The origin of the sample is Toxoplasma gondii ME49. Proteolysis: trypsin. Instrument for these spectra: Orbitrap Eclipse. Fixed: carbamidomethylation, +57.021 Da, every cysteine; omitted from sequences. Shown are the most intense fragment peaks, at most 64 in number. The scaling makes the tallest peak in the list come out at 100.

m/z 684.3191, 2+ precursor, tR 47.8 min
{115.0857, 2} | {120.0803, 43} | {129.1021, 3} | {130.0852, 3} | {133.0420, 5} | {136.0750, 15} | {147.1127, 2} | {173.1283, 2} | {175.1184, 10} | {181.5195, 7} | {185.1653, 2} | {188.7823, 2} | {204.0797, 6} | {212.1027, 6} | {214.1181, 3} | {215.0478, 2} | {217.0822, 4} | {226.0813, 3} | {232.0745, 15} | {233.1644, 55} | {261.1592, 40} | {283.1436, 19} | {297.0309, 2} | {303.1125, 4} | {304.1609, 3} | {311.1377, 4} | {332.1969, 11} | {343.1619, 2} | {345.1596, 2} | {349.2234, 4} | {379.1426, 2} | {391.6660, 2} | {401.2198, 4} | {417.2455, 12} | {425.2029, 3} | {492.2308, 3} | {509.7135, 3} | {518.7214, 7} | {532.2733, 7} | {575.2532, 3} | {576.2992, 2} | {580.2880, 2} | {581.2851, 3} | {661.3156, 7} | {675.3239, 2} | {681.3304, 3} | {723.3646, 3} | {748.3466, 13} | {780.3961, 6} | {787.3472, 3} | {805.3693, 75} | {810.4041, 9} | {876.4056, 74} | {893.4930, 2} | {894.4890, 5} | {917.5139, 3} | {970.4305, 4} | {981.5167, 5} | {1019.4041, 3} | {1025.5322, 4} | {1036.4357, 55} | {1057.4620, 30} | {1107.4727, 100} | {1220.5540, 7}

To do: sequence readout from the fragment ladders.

With m/z 684.3191 and charge 2+, the precursor has a neutral mass of 1366.624 Da.

y ions, from the C-terminus, starting at water plus a proton (19.018):
y1 175.1184: +156.1006 = R
y2 304.1609: +129.0425 = E
y3 417.2455: +113.0846 = L/I
y4 532.2733: +115.0278 = D
y5 661.3156: +129.0423 = E
y6 748.3466: +87.0310 = S
y7 805.3693: +57.0227 = G
y8 876.4056: +71.0363 = A
y9 1036.4357: +160.0301 = C(+57.02)
y10 1107.4727: +71.0370 = A
y11 1220.5540: +113.0813 = L/I
Last y ion to MH+: 147.08 = F

b fragments, read from the N-terminus, starting with one proton (1.007):
b2 261.1592: +260.1519 = a gap that could be F + L/I
b3 332.1969: +71.0377 = A
b4 492.2308: +160.0339 = C(+57.02)

This spectrum was matched to FLACAGSEDLER, which has a computed mass of 1366.619 Da. The steps do not tell L from I, so the letters chosen there are not shown by the ladders.

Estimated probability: 0.99
Peaks accounted for: 175.1184 = y1, 304.1609 = y2, 417.2455 = y3, 532.2733 = y4, 661.3156 = y5, 748.3466 = y6, 805.3693 = y7, 876.4056 = y8, 1036.4357 = y9, 518.7214 = y9^2, 1107.4727 = y10, 1220.5540 = y11, 261.1592 = b2, 332.1969 = b3, 492.2308 = b4, 1019.4041 = y9-NH3, 509.7135 = y9-H2O^2, 233.1644 = a2, 204.0797 = int(AC-CO), 217.0822 = int(SE), 232.0745 = int(AC), 303.1125 = int(ACA), 345.1596 = int(LAC), 120.0803 = imm. F, 133.0420 = imm. C(cam)